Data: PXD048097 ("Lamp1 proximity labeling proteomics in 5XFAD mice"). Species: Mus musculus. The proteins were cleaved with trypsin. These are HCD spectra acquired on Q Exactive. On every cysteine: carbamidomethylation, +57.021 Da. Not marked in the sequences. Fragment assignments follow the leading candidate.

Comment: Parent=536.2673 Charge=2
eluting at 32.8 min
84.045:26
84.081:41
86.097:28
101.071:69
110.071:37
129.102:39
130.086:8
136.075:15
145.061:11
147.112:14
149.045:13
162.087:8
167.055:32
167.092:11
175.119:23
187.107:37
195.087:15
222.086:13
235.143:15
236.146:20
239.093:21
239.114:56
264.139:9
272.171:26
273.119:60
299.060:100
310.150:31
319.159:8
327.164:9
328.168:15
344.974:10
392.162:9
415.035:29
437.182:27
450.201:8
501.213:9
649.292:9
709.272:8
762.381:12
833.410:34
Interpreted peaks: y1 = 147.11, y3 = 319.16, y4 = 450.20, y6 = 649.29, y7 = 762.38, y8 = 833.41, b2 = 239.11, b3 = 310.15, y1-H2O = 129.10, y1-NH3 = 130.09, imm(Q-NH3) = 84.05, imm(K-NH3) = 84.08, imm(L/I) = 86.10, imm(Q) = 101.07, imm(H) = 110.07
Interpretation: THAIQAMGDK [99%]
Elemental formula: C44H74N14O15S
Precursor mass error: +2.0 ppm
Share of listed intensity explained: 44%
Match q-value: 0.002
Protein match: Propionyl-CoA carboxylase alpha chain, mitochondrial (Pcca, Q91ZA3)
Residues: 164-173
Protein's organism: Mus musculus
Precursor neutral mass: 1070.520 Da
Order not fixed by the main ion series: T1-H2, Q5-A6, G8-D9